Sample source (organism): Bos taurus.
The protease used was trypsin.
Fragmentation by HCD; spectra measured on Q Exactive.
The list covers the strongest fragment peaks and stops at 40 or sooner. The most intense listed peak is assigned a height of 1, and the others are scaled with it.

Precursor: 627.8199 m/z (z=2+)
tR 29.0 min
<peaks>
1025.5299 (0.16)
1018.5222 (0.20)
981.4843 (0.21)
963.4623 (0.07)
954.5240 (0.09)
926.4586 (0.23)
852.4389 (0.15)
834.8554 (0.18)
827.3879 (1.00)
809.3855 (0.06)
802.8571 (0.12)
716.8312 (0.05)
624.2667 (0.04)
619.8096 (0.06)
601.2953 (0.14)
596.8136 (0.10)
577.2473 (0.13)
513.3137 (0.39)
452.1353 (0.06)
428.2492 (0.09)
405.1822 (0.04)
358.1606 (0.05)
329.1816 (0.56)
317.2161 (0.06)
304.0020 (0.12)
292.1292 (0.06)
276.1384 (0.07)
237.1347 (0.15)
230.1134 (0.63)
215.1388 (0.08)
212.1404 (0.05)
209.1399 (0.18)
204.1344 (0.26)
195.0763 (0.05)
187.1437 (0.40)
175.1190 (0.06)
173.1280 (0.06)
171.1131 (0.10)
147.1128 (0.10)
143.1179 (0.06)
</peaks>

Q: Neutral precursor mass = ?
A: Using (m/z − 1.00728) × 2, the mass is 1253.625 Da.

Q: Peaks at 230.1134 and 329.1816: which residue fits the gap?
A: The residue matching the gap of 99.0682 is valine (V), residue mass 99.0684.

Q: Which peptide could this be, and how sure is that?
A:
  TQVVPEGPGGEGK, 99%

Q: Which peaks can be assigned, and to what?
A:
ion	m/z
y1	147.1128
y2	204.1344
b2	230.1134
b3	329.1816
b4	428.2492
y7	601.2953
y9-H2O	809.3855
y9	827.3879
y10	926.4586
y11	1025.5299

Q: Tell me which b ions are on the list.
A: b2, b3 and b4.